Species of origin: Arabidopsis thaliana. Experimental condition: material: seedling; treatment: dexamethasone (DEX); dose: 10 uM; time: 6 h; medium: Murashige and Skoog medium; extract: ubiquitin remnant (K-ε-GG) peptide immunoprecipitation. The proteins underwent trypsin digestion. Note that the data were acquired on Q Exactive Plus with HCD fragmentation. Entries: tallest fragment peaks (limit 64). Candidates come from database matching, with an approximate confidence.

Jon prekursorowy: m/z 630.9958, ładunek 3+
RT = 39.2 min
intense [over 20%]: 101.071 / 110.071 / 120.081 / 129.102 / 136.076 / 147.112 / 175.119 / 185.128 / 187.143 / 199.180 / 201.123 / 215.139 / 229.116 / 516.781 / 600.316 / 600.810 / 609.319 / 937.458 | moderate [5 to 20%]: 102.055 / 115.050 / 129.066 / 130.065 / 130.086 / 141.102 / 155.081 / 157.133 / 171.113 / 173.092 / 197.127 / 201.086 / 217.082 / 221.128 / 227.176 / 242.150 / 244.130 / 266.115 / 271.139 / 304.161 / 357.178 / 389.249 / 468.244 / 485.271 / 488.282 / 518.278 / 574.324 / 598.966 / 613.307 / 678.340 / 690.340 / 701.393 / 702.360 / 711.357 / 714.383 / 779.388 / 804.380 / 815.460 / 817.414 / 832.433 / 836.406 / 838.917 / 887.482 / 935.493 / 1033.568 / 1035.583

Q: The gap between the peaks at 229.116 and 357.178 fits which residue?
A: gap=128.062; residue=glutamine (Q); residue mass=128.059

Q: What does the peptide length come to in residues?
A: 17 residues.

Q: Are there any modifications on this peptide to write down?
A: Modified: yes (a diglycine remnant of ubiquitin on K16).

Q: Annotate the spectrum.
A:
129.102,y1-H2O
201.123,a2
101.071,imm. Q
229.116,b2
937.458,y8
147.112,y1
102.055,imm. E
836.406,y7
130.086,y1-NH3
357.178,b3
702.360,y13-H2O 2+
389.249,y2
678.340,y5
779.388,y6
711.357,y13 2+
244.130,y3-NH3 2+

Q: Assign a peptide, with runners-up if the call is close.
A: VEQITAALQTGTSSDK(+114.04)K
Confidence: near certain, 99%

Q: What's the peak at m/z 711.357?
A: m/z 711.357 represents y13 2+, namely the last 13 residues (TAALQTGTSSDKK), charge 2+.